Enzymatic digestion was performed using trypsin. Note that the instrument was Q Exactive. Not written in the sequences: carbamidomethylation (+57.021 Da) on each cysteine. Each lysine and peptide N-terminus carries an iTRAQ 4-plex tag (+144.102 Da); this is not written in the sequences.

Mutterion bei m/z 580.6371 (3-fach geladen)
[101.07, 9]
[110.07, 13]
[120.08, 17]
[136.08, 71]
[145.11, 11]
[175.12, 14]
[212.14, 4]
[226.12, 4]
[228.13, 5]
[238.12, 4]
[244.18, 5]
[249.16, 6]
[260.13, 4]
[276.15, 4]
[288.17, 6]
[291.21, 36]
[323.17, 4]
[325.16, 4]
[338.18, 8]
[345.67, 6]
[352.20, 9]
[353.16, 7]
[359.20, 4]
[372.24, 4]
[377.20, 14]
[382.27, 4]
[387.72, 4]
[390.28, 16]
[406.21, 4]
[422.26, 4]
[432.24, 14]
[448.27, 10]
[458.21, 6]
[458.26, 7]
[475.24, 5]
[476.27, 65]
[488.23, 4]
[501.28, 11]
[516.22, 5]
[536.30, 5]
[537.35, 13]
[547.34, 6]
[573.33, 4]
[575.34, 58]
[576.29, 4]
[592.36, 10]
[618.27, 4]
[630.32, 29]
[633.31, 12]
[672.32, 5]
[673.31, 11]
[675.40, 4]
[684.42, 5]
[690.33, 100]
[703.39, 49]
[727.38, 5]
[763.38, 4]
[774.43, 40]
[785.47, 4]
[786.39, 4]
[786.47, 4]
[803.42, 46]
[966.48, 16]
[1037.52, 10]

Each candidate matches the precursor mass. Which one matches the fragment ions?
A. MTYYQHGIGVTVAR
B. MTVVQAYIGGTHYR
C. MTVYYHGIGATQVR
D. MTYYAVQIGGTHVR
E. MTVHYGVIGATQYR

Result: B, MTVVQAYIGGTHYR. How many b and y ions match? 3 for A, 17 for B, 4 for C, 3 for D and 5 for E.

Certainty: very strong, 99%
Ions assigned:
- y1, 175.12
- y2, 338.18
- y3, 475.24
- y3^2, 238.12
- y4, 576.29
- y5, 633.31
- y6, 690.33
- y6^2, 345.67
- y7, 803.42
- y8, 966.48
- y9, 1037.52
- b1, 276.15
- b2, 377.20
- b3, 476.27
- b4, 575.34
- b5, 703.39
- b6, 774.43
- y3-NH3, 458.21
- y6-H2O, 672.32
- y6-NH3, 673.31
- y7-NH3, 786.39
- b3-H2O, 458.26
- a3, 448.27
- a4, 547.34
- a5, 675.40
- internal VQ, 228.13
- internal GGTH, 353.16
- immonium Q, 101.07
- immonium H, 110.07
- immonium Y, 136.08
- intact tag, 145.11